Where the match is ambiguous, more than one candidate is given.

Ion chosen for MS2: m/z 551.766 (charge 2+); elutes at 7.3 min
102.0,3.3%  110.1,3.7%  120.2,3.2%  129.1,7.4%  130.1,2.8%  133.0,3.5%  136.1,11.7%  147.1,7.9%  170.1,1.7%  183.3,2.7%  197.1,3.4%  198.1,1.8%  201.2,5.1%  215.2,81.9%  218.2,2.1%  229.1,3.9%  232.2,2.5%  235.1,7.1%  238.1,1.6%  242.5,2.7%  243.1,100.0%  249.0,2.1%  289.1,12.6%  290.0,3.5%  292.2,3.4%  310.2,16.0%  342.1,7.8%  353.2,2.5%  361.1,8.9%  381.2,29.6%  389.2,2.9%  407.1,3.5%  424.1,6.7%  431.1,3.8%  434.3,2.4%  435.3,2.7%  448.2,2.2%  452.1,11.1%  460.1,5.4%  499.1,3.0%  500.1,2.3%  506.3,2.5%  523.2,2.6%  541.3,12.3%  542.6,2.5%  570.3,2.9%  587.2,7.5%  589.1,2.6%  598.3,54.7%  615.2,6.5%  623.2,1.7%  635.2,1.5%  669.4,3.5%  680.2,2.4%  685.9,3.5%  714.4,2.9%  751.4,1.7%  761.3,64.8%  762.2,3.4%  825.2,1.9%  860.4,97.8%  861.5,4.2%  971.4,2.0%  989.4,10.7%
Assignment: IEVYGC(+57.02)AYK, probability 99%
Mods: carbamidomethylation on C6
Formula: C50H75N11O15S
Calculated mass: 1101.5165 Da
Bonds covered: 8 of 8
Neutral mass: 1101.517 Da
Order not shown by the fragments: none
Ion assignments: 129.1 is y1-H2O+, 136.1 is Imm-Y, 147.1 is y1+, 215.2 is a2+, 243.1 is b2+, 292.2 is y2-H2O+, 310.2 is y2+, 342.1 is b3+, 381.2 is y3+, 523.2 is y4-H2O+, 541.3 is y4+, 598.3 is y5+, 761.3 is y6+, 762.2 is y6+ iso1, 860.4 is y7+, 861.5 is y7+ iso1, 971.4 is y8-H2O+, 989.4 is y8+

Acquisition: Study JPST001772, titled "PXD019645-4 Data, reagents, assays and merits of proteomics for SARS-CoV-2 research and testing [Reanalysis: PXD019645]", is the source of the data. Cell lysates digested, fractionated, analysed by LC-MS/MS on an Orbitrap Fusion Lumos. Protein cleavage by trypsin. Spectrometer: Orbitrap Fusion Lumos. Low-resolution MS/MS; allow 0.5 m/z on fragment masses.